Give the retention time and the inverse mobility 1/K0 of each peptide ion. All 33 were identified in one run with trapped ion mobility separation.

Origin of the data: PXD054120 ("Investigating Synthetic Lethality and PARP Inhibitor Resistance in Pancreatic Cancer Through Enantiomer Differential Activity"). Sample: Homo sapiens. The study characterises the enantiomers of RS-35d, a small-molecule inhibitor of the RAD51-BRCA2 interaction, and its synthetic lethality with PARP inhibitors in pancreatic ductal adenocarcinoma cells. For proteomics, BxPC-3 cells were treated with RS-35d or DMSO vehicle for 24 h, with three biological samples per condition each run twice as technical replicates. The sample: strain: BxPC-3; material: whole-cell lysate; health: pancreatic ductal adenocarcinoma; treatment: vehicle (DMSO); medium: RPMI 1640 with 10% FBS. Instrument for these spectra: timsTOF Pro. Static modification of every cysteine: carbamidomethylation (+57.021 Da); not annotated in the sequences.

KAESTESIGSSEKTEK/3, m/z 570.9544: 7.7 min, 1/K0 0.864
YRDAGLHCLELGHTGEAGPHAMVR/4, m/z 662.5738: 25.2 min, 1/K0 0.911
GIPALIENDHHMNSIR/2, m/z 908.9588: 28.6 min, 1/K0 1.158
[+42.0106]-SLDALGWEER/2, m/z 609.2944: 31.7 min, 1/K0 0.921
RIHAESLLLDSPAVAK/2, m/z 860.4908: 29.7 min, 1/K0 1.153
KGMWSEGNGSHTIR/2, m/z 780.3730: 16.1 min, 1/K0 1.004
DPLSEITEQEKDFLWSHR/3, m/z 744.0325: 48.1 min, 1/K0 0.966
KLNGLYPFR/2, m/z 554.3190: 29.2 min, 1/K0 0.880
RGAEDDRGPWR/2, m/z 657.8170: 13.6 min, 1/K0 0.909
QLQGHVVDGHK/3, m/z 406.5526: 7.8 min, 1/K0 0.705
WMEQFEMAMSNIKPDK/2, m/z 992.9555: 43.9 min, 1/K0 1.232
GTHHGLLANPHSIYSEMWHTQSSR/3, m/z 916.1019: 29.5 min, 1/K0 1.049
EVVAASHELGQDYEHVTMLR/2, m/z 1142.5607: 32.7 min, 1/K0 1.300
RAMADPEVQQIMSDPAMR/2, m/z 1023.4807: 34.3 min, 1/K0 1.169
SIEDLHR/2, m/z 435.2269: 25.6 min, 1/K0 0.770
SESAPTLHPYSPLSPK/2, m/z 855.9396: 28.1 min, 1/K0 1.097
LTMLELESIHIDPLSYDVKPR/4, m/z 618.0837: 47.8 min, 1/K0 0.925
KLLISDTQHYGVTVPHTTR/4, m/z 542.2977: 26.5 min, 1/K0 0.870
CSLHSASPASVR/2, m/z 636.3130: 14.7 min, 1/K0 0.939
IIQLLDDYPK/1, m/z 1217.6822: 38.9 min, 1/K0 1.280
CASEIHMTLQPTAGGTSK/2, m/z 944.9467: 25.1 min, 1/K0 1.128
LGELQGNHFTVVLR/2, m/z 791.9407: 34.4 min, 1/K0 1.080
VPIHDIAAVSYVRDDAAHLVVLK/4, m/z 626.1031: 40.9 min, 1/K0 0.879
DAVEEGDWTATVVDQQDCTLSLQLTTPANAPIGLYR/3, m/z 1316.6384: 58.8 min, 1/K0 1.166
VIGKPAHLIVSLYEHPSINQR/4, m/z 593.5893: 32.4 min, 1/K0 0.940
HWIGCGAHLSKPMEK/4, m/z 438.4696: 18.9 min, 1/K0 0.759
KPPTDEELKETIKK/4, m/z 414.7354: 16.2 min, 1/K0 0.756
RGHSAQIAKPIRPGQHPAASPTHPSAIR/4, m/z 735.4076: 14.7 min, 1/K0 0.978
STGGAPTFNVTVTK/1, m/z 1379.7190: 28.9 min, 1/K0 1.164
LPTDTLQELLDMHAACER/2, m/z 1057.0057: 45.8 min, 1/K0 1.248
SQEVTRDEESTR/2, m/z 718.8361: 11.3 min, 1/K0 0.977
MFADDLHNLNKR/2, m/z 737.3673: 24.5 min, 1/K0 1.037
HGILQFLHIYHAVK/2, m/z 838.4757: 34.9 min, 1/K0 1.156